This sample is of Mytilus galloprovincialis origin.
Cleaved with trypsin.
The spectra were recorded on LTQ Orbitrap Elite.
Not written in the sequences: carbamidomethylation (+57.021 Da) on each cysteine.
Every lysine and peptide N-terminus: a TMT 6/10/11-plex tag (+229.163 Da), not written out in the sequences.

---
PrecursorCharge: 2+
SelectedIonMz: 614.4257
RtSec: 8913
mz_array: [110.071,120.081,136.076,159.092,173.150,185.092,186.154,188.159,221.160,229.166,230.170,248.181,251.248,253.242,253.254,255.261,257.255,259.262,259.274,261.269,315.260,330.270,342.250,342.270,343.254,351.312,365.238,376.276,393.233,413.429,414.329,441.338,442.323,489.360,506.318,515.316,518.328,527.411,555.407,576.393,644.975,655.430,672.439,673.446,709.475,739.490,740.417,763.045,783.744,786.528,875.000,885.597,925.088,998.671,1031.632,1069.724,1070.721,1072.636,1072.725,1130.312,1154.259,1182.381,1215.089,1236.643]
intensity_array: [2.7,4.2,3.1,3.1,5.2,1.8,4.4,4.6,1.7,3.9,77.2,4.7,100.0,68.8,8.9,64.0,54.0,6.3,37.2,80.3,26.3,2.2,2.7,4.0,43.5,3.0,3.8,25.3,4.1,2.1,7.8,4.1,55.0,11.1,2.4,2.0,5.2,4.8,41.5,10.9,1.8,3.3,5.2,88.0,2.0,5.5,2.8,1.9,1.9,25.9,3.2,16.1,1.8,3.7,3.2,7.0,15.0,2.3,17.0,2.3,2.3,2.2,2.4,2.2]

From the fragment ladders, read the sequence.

Taking the precursor at m/z 614.4257 with its charge of 2+, we get a neutral mass of 1226.837 Da.

y ions read from the C-terminal end; the starting point is water plus a proton (19.018):
y1 376.276: +357.258 = K(+229.16)
y2 489.360: +113.084 = L/I
y3 576.393: +87.033 = S
y4 673.446: +97.053 = P
y5 786.528: +113.082 = L/I
y6 885.597: +99.069 = V
MH+ - last y ion: 342.25 = L/I with the terminal +229.16

In the b series, reading runs from the N-terminus and begins at a proton (1.007):
b1 343.254: +342.247 = L/I with the terminal +229.16
b2 442.323: +99.069 = V
b3 555.407: +113.084 = L/I
b5 739.490: +184.083 = a gap that fits P + S (order open)
End of the b ladder to MH+ - H2O: 470.34 = a gap that fits K(+229.16) + L/I (order open)

The matching peptide is IVLPSLK; 1226.837 Da is its calculated mass. Caveat: nothing in these steps tells L from I.

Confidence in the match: 0.98
Fragment annotation: 230.170 tag ion, 315.260 a1, 343.254 b1, 376.276 y1, 414.329 a2, 442.323 b2, 489.360 y2, 527.411 a3, 555.407 b3, 576.393 y3, 655.430 y4-18, 673.446 y4, 739.490 b5, 786.528 y5, 885.597 y6